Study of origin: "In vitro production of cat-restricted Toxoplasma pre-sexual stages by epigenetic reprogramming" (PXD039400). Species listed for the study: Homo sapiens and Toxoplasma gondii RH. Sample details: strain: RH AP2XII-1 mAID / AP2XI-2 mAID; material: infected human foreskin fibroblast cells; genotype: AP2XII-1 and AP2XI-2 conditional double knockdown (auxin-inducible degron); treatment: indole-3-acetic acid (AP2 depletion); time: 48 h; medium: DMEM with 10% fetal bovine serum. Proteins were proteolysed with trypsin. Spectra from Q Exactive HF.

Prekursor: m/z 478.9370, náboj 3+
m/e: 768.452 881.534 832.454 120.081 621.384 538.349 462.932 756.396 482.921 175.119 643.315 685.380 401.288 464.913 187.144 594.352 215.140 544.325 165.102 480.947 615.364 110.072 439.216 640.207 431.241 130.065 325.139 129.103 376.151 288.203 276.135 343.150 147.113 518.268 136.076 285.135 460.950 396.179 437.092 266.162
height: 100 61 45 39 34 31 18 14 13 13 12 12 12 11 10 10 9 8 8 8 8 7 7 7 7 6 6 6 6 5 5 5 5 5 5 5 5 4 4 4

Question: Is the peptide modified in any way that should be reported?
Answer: Yes - oxidation on M7.

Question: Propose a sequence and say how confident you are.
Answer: FQTLIFM(+15.99)HLIR - 0.99

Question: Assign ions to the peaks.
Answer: 175.119: y1, 288.203: y2, 401.288: y3, 538.349: y4, 685.380: y5, 832.454: y6, 276.135: b2, 621.384: y5-CH4SO, 768.452: y6-CH4SO, 881.534: y7-CH4SO, 110.072: imm H, 120.081: imm F

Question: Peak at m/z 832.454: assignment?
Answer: The signal at m/z 832.454 is annotated y6: the last 6 residues (FMHLIR), charge 1+.

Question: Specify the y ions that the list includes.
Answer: y1, y2, y3, y4, y5 and y6.

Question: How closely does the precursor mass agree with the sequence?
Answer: The deviation from the calculated m/z of 478.9357 is +2.7 ppm.